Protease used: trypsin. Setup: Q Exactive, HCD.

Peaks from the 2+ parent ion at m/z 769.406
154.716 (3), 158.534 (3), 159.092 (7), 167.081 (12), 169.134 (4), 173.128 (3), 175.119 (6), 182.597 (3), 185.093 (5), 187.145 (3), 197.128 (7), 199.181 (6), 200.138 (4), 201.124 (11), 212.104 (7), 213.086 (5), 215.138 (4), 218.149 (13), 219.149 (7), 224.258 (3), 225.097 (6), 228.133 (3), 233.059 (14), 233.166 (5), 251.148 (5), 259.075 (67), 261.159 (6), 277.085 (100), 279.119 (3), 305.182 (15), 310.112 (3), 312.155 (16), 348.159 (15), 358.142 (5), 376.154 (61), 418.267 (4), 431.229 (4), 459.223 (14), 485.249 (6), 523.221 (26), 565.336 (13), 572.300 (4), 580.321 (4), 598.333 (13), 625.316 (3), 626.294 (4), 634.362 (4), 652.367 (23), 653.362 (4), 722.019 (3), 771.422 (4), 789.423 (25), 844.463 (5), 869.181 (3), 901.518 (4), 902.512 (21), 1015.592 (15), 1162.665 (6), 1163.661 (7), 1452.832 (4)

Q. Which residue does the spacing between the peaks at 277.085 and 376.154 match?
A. gap=99.069; residue=valine (V); residue mass=99.068

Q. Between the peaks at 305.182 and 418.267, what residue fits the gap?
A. The gap is 113.085, which matches leucine or isoleucine (L/I), residue mass 113.084.

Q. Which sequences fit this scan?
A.
1. [+27.9949]-TM[+15.9949]VFIIHSFLSAK	90%

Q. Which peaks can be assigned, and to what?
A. 218.15 y2 | 305.18 y3 | 418.27 y4 | 565.34 y5 | 652.37 y6 | 789.42 y7 | 902.51 y8 | 1015.59 y9 | 1162.67 y10 | 277.09 b2 | 376.15 b3 | 523.22 b4 | 200.14 y2-H2O | 201.12 y2-NH3 | 634.36 y6-H2O | 771.42 y7-H2O | 213.09 b2-CH4SO | 259.08 b2-H2O | 312.16 b3-CH4SO | 358.14 b3-H2O | 459.22 b4-CH4SO | 348.16 a3 | 225.10 internal-HS | 233.17 internal-FI-CO | 251.15 internal-IH | 261.16 internal-FI | 485.25 internal-IHSF | 1163.66 y10+i

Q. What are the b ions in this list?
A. b2, b3 and b4.

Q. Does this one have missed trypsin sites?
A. There are none.